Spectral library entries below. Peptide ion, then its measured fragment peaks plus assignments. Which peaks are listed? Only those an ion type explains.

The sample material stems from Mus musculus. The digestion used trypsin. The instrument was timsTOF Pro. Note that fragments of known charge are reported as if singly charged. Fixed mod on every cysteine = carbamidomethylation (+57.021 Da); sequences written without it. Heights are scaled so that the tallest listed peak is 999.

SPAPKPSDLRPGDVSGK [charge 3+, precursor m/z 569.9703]
1707.901 999 "precursor"
1620.883 53 "y16"
1561.804 98 "b16"
1523.813 246 "y15"
1417.732 58 "b14"
1318.663 168 "b13"
1227.621 61 "y12"
1130.585 21 "y11"
1043.533 10 "y10"
928.519 421 "y9"
810.932 25 "y16++"
780.384 236 "b8"
753.892 41 "y15-NH3++"
753.397 25 "y15-H2O++"
678.370 96 "y13++"
659.330 132 "y7"
614.318 573 "y12++"
562.273 40 "y6"
525.264 157 "internal-PKPSD"
438.230 32 "b9-H2O++"
390.235 34 "y4"
291.163 21 "y3"
Probability correct: 0.99

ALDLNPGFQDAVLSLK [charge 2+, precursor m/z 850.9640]
1288.687 62 "y12"
1174.655 999 "y11"
1157.624 23 "y11-NH3"
1020.565 99 "y9"
855.477 21 "y8-H2O"
828.418 129 "b8"
745.442 147 "y7"
664.332 91 "b7-NH3"
635.837 98 "y12-H2O++"
616.268 83 "internal-PGFQDA"
545.232 241 "internal-PGFQD"
539.296 90 "y10++"
460.311 176 "y4"
413.237 165 "b4"
343.157 179 "internal-DLN"
300.155 215 "b3"
Probability correct: 0.99

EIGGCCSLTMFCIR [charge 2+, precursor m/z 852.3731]
1461.615 558 "y12"
1347.562 85 "y10"
1187.547 369 "y9"
1027.501 754 "y8"
940.473 191 "y7"
827.386 999 "y6"
726.343 634 "y5"
595.302 203 "y4"
448.232 440 "y3"
Probability correct: 0.99